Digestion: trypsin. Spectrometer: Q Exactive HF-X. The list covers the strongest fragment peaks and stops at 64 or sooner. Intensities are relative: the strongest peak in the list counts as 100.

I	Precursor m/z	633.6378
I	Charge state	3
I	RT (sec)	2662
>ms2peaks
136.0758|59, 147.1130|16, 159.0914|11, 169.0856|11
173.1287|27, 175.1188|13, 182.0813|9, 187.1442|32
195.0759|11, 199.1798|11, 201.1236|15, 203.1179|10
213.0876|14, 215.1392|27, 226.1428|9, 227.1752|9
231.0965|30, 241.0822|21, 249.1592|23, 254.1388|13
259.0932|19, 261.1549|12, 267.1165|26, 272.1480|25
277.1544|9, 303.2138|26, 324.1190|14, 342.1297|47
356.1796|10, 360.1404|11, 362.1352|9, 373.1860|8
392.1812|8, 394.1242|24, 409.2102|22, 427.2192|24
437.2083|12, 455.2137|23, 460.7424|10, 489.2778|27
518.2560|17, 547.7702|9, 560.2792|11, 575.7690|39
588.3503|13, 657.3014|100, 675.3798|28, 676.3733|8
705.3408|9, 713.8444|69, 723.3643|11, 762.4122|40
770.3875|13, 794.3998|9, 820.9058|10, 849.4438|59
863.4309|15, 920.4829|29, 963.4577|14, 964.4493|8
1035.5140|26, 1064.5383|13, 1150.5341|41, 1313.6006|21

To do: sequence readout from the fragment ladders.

The precursor at m/z 633.6378, charge 3+, has a neutral mass of 1897.892 Da.

y series, read from the C-terminus, beginning at water plus a proton (19.018):
y1 147.1130: +128.0952 = K
y2 303.2138: +156.1008 = R
y 489.2778: +186.0640 = a mass that would fit W, or A + D, or E + G
y 588.3503: +99.0725 = V
y 675.3798: +87.0295 = S
y 762.4122: +87.0324 = S
y 849.4438: +87.0316 = S
y 920.4829: +71.0391 = A
y 1035.5140: +115.0311 = a mass that would fit D
y 1150.5341: +115.0201 = D
y 1313.6006: +163.0665 = Y
Delta (MH+ - last y): 585.30 = a stretch that the mass alone does not identify

The b series goes from the N-terminus, and its starting value is a proton (1.007):
b2 259.0932: +258.0859 = a mass that would fit E + E
b3 360.1404: +101.0472 = T

Between the cleavages of b 360.1404 and y 1313.6006, by the precursor mass: 226.17 = a mass that would fit L/I + L/I

Result: (258.0859 Da)T(226.17 Da)YD(115.0311 Da)ASSSV(186.0640 Da)RK, incomplete where a mass is shown.

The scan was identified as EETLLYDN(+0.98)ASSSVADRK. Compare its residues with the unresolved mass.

258.0859 Da is EE, whose residues add up to 258.085.
226.17 Da is LL, whose residues add up to 226.168.
115.0311 Da is N(+0.98), whose residues add up to 115.027.
186.0640 Da is AD, whose residues add up to 186.064.
Whole peptide: calculated 1897.891 Da, measured 1897.892.

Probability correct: 99%
Interpreted peaks: immonium Y 136.08, y1 147.11, int. TL-CO 187.14, int. LL-CO 199.18, int. TL 215.14, int. LL 227.18, a2 231.10, b2-H2O 241.08, int. LY-CO 249.16, b2 259.09, int. LY 277.15, y2 303.21, b3-H2O 342.13, b3 360.14, int. LYD 392.18, int. YDN(+0.98) 394.12, b4-H2O 455.21, y9^2 460.74, y4 489.28, y10^2 518.26, y11^2 575.77, y5 588.35, y12^2 657.30, y6 675.38, y13^2 713.84, y7 762.41, y14^2 770.39, y15^2 820.91, y8 849.44, y9 920.48, y10 1035.51, y11 1150.53, y12 1313.60